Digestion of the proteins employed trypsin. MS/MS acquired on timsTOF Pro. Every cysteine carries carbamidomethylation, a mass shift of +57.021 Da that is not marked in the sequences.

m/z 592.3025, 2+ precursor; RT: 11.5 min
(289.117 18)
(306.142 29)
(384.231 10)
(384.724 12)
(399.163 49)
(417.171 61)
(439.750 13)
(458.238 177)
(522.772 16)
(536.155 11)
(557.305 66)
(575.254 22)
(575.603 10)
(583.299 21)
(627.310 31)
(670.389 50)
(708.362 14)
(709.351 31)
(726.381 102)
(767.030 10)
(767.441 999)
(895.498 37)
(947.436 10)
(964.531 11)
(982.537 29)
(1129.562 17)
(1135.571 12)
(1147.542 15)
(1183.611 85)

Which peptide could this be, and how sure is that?
SNSQPIVPEGR
ID confidence: firm, 99%
Could also be: none

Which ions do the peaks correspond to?
289.12 (b3+), 384.23 (y7++), 399.16 (b4-H2O+), 417.17 (b4+), 458.24 (y4+), 557.31 (y5+), 583.30 (prec-H2O++), 627.31 (b6+), 670.39 (y6+), 708.36 (b7-H2O+), 709.35 (b7-NH3+), 726.38 (b7+), 767.44 (y7+), 895.50 (y8+), 964.53 (y9-H2O+), 982.54 (y9+), 1183.61 (prec+)

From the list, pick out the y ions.
y4, y5, y6, y7, y8 and y9.

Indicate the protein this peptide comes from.
B30.2/SPRY domain-containing protein (L917_13431, W2KQK4), residues 1148 to 1158; it is shared, with other genes numbering 4.